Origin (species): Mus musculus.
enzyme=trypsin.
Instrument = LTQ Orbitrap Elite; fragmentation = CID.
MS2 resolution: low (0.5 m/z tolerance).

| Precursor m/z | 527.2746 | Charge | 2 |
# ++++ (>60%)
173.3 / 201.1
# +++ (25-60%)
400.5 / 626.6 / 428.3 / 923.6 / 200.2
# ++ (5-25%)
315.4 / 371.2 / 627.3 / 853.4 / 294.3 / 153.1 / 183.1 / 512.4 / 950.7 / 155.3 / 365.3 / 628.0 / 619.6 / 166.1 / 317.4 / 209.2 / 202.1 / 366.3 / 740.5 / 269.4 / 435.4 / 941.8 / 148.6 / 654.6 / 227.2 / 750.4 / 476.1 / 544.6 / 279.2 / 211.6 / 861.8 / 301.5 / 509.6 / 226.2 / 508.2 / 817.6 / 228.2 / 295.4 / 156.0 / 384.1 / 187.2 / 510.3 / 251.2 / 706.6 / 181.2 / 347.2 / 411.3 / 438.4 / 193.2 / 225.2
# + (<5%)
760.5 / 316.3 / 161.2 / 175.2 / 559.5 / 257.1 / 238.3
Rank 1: LSNLNFAM[Oxidation]K [very strong, 98%]
Elemental formula: C46H76N12O14S
Precursor error: +2.1 ppm
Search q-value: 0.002
Species: Mus musculus
Ion assignments:
* 173.3 = a2
* 183.1 = b2-H2O
* 201.1 = b2
* 294.3 = y2
* 315.4 = b3
* 347.2 = y3-H2O
* 365.3 = y3
* 411.3 = b4-NH3
* 428.3 = b4
* 512.4 = y4
* 626.6 = y5
* 760.5 = b7
* 853.4 = y7